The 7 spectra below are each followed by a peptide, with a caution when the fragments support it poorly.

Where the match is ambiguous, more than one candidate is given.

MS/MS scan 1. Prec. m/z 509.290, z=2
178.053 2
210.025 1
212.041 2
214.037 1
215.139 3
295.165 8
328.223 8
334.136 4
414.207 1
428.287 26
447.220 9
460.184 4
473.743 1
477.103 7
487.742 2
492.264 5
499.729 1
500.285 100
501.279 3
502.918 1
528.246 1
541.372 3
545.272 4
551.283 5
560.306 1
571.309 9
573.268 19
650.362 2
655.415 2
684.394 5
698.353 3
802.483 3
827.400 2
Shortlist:
#1 QSFNIPALK	confident
PTMs: none
Calculated monoisotopic mass: 1016.5655 Da
Cleavages seen: 4 of 8
Order not shown by the fragments: Q1-S2, P6-K9
Peak assignments: y4 428.29, y5 541.37, y6 655.42, y7 802.48, b4-NH3 460.18, b5-NH3 573.27, p-H2O++ 500.29

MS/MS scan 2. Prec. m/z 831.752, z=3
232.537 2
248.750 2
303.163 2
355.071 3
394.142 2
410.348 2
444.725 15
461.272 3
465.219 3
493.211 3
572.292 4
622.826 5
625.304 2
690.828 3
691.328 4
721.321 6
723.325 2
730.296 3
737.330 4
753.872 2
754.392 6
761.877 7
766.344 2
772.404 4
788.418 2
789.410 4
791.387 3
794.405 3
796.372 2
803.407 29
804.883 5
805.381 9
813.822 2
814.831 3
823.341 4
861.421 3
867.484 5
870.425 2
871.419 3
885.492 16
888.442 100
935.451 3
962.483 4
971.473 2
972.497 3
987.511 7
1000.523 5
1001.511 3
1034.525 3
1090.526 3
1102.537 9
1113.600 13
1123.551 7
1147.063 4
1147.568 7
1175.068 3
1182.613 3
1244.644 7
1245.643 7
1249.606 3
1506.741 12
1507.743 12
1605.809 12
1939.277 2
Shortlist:
#1 SIIEESLIDIMFDVPSNENVTK	confident
PTMs: none
Calculated monoisotopic mass: 2492.2356 Da
Cleavages seen: 13 of 21
Protein's organism: Staphylococcus aureus
Order not shown by the fragments: S1-I2, S6-L7, S16-E18, N19-K22
Peak assignments: y4 461.27, y7 791.39, y8 888.44, y8++ 444.73, y9 987.51, y10 1102.54, y11 1249.61, y11++ 625.30, y12++ 690.83, y14++ 804.88, y15++ 861.42, y19++ 1090.53, y20++ 1147.06, b5 572.29, b7 772.40, b8 885.49, b9 1000.52, b10 1113.60, b11 1244.64, b13 1506.74, b14 1605.81, y8-H2O 870.43, y8-NH3 871.42, y14-NH3++ 796.37, b7-H2O 754.39, b8-H2O 867.48, internal MFD 394.14, internal MFDV 493.21, y12++ 13C 691.33, y14++ 13C 805.38, y20++ 13C 1147.57, b11 13C 1245.64, b13 13C 1507.74

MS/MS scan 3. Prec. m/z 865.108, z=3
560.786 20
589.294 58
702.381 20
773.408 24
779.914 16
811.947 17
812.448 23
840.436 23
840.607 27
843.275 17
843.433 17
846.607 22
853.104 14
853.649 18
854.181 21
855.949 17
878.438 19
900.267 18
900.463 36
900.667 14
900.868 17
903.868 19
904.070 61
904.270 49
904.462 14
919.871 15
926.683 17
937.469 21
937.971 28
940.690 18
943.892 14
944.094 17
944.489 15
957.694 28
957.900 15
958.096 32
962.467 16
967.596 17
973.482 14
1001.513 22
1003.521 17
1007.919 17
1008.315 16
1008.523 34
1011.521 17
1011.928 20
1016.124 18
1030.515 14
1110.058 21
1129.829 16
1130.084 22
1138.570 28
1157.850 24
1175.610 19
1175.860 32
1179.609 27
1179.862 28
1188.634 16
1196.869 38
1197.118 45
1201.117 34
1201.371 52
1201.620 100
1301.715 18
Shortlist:
#1 QLMYTPDILLLDESTSALDVNNK	fairly confident
PTMs: none
Calculated monoisotopic mass: 2592.2993 Da
Cleavages seen: 6 of 22
Protein's organism: Staphylococcus aureus
Order not shown by the fragments: Q1-I8, D12-S16, D19-K23
Peak assignments: y5 589.29, y6 702.38, y7 773.41, b8 962.47, b10 1188.63, b11 1301.72, y10-H2O 1030.52

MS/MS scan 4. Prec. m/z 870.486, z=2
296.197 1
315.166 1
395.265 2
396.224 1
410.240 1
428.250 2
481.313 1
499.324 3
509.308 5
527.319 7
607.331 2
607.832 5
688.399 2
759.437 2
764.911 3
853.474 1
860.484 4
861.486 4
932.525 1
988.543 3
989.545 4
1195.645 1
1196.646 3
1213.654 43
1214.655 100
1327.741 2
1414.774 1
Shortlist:
#1 LVNSLPQGATATDLALR	fairly confident
PTMs: none
Calculated monoisotopic mass: 1738.9577 Da
Cleavages seen: 5 of 16
Protein's organism: Staphylococcus aureus
Order not shown by the fragments: L1-L5, P6-Q7, G8-A9, T12-R17
Peak assignments: y6 688.40, y7 759.44, y8 860.48, y10 988.54, y12 1213.65, y12++ 607.33, b5 527.32, y12-H2O 1195.65, b4-H2O 396.22, b5-H2O 509.31, a5 499.32, p-H2O++ 861.49, internal NSL 315.17

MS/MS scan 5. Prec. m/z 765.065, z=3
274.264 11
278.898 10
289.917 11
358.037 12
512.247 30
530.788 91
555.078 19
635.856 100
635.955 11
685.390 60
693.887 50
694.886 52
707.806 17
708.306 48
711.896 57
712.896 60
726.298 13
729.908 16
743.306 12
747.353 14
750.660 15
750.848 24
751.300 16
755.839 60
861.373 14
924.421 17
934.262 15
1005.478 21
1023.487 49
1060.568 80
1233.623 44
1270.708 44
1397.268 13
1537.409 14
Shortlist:
#1 SLMSSTMSVVPIPGLDFGVDLK	tentative
Peak assignments: y10 1060.57, y10++ 530.79, y12 1270.71, y12++ 635.86, y13++ 685.39, b9 924.42, b10 1023.49, b12 1233.62, b10-H2O 1005.48

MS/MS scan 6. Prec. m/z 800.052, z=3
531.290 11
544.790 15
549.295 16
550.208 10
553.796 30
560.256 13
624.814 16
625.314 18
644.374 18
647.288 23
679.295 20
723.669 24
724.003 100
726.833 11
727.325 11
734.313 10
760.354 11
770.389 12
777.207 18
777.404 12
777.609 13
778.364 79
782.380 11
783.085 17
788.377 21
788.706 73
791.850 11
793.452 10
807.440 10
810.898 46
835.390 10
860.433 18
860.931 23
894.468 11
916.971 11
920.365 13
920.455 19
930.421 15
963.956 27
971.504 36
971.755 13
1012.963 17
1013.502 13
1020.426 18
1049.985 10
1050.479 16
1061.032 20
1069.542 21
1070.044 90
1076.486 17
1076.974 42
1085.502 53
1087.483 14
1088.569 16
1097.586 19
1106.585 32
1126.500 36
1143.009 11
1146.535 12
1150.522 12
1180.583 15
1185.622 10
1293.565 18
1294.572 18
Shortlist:
#1 ADESYLVGSDLGPAESYLNIER	fairly confident
PTMs: none
Calculated monoisotopic mass: 2397.1336 Da
Cleavages seen: 9 of 21
Protein's organism: Staphylococcus aureus
Order not shown by the fragments: A1-Y5, S9-L11, G12-E15, N19-R22
Peak assignments: y4 531.29, y5 644.37, y6 807.44, y7 894.47, y11++ 624.81, y14++ 782.38, y15++ 810.90, y16++ 860.43, y17++ 916.97, b6 679.30, b7 778.36, b8 835.39, b11 1150.52, b7-H2O 760.35, y11++ 13C 625.31, y16++ 13C 860.93

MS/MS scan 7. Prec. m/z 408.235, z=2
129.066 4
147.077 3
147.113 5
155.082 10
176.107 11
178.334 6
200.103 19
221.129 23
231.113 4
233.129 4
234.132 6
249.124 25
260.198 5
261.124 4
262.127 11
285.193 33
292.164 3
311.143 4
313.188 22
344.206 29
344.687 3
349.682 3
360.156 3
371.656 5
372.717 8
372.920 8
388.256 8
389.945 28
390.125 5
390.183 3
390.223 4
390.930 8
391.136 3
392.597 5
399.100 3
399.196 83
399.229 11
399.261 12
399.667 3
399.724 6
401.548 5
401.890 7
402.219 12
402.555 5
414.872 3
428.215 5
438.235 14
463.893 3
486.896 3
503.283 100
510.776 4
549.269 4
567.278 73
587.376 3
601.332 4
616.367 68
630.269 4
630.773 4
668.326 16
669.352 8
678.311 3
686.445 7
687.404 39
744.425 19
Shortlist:
#1 AGAIDQLK	confident
PTMs: none
Calculated monoisotopic mass: 814.4549 Da
Cleavages seen: 7 of 7
Order not shown by the fragments: none
Peak assignments: y1 147.11, y2 260.20, y3 388.26, y4 503.28, y5 616.37, y6 687.40, y6++ 344.21, y7 744.43, y7++ 372.72, b2 129.07, b3 200.10, b4 313.19, b5 428.22, b7 669.35, a4 285.19, p-H2O++ 399.23, p-NH3++ 399.72

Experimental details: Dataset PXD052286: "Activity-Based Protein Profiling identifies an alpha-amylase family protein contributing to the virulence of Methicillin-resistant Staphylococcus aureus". The sample material stems from Staphylococcus aureus. Live cells labelled with biotinylated probes (2 µM) or DMSO, lysed in RIPA, streptavidin enrichment, on-bead trypsin digestion, C18 cleanup; nanoLC C18 60 min gradient, Orbitrap Exploris 480 DDA Top20; Proteome Discoverer 2.5. Cleaved with trypsin. Peptide fragmentation: CID.